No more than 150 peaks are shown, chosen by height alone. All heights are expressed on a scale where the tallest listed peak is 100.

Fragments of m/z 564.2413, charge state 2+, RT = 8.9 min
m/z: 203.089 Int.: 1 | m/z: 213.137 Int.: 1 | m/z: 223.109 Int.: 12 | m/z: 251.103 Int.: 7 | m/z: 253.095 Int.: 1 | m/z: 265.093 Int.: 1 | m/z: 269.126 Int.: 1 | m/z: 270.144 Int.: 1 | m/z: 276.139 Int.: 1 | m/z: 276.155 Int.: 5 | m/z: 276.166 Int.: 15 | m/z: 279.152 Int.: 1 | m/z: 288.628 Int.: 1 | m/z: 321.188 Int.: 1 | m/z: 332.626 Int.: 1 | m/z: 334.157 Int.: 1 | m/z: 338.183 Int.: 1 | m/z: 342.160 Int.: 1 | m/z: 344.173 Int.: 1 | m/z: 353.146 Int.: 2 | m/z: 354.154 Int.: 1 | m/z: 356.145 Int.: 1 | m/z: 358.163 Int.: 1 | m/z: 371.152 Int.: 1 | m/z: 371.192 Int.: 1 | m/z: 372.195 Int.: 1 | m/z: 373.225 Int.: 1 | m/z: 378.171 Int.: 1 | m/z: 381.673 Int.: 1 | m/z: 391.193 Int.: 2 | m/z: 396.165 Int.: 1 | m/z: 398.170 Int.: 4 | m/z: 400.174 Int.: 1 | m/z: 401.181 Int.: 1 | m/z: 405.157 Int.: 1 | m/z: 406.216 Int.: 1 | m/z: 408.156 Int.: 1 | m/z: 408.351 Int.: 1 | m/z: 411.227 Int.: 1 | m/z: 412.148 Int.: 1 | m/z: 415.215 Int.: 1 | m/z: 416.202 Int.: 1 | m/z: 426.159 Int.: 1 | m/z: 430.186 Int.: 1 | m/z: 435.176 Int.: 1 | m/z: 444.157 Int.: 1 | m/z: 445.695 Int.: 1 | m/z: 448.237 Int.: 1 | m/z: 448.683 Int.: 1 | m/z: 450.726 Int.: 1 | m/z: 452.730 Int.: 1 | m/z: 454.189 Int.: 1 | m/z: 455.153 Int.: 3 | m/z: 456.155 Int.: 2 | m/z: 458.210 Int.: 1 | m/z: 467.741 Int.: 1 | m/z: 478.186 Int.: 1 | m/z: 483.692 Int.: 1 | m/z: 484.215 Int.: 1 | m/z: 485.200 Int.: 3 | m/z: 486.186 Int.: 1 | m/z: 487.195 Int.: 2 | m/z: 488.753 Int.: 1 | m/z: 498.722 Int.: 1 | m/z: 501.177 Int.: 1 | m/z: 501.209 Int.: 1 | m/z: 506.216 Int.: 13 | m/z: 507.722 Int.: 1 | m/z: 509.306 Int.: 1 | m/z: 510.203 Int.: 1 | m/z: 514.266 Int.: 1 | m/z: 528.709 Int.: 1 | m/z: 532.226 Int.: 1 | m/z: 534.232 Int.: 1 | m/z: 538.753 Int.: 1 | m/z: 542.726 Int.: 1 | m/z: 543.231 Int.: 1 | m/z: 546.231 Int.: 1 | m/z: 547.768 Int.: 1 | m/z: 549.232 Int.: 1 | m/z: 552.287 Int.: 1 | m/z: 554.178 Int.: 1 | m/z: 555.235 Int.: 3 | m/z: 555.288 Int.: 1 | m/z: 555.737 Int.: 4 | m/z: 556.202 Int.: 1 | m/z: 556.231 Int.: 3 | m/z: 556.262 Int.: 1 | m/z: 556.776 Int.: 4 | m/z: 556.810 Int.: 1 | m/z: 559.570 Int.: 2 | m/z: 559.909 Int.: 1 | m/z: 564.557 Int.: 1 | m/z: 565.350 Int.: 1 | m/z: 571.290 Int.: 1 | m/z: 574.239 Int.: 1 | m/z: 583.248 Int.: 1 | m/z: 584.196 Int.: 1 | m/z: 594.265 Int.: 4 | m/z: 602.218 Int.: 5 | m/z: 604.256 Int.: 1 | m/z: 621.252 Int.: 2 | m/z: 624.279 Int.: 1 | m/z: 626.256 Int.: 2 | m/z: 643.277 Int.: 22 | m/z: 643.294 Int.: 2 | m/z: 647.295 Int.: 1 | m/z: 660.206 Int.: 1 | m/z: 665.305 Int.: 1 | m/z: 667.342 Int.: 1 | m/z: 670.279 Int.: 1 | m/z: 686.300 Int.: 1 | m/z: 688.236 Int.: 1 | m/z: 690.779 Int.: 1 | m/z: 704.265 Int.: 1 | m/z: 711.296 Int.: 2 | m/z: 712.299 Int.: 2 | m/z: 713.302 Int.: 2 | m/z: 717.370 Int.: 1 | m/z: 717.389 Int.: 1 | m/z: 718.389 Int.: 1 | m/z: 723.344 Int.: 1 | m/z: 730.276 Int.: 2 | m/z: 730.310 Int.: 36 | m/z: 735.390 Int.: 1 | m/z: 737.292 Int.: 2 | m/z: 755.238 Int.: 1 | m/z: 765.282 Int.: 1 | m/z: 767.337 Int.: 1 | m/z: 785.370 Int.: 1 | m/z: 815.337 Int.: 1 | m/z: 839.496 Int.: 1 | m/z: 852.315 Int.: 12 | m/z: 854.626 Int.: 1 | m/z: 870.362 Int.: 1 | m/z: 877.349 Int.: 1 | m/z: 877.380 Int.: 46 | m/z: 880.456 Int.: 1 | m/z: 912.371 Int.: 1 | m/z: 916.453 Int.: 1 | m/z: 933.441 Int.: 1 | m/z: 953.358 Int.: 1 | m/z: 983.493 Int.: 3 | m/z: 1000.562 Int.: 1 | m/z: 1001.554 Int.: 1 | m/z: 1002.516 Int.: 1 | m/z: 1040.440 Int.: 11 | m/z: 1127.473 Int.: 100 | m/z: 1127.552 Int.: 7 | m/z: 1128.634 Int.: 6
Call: SYFSHDDTR
Estimated confidence: firm
Competing matches: none in contention
Modified residues: none
Precursor error: +0.1 ppm
Intensity explained: 70%
Bonds covered: 8 of 8
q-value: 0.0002
Protein: Meso-diaminopimelate D-dehydrogenase (Amuc_0581, B2UPE1)
Species: Akkermansia muciniphila
Precursor neutral mass: 1126.468 Da
Order not shown by the fragments: none
Peaks accounted for:
- a2, 223.109
- b2, 251.103
- internal HD, 253.095
- y2, 276.166
- y3, 391.193
- b3, 398.170
- y7-H2O²⁺, 430.186
- internal SHDD, 455.153
- internal SHDD iso1, 456.155
- b4, 485.200
- internal FSHD, 487.195
- y4, 506.216
- precursor-H2O²⁺, 555.235
- b5-H2O, 604.256
- y5-NH3, 626.256
- y5, 643.277
- y6-H2O, 712.299
- y6, 730.310
- b6, 737.292
- b7, 852.315
- y7, 877.380
- b8, 953.358
- y8, 1040.440
- precursor, 1127.473

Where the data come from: Sample species: Akkermansia muciniphila ATCC BAA-835. Cell pellets lysed in 8 M urea, reduced, FASP alkylation and trypsin digestion, C18 ZipTip desalting; nanoElute C18 (25 cm Aurora) separation on a timsTOF Pro in positive DDA-PASEF mode; spectral counting (NSAF) quantification. Recorded for this sample: strain: ATCC BAA-835; treatment: monoculture; medium: BHI base medium; material: cell pellet; time: 24 h. Digestion was done with trypsin. The mass spectrometer used for acquisition was timsTOF Pro.